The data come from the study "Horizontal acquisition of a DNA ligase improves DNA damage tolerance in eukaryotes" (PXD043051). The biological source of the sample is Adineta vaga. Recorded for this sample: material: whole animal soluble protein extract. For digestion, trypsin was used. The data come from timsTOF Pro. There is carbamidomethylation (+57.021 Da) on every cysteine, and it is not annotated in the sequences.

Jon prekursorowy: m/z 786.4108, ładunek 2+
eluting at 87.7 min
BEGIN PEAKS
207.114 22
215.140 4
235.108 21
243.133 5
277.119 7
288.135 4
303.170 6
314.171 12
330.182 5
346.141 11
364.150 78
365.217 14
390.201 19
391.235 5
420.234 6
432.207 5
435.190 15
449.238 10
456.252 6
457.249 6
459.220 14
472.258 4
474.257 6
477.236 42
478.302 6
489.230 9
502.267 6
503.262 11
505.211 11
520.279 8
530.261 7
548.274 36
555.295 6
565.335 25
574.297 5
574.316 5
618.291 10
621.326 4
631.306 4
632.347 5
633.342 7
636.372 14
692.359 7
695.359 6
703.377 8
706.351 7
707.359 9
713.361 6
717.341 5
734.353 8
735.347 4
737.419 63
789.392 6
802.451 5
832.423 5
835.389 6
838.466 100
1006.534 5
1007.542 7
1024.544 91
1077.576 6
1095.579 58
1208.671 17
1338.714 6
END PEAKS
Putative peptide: no confident match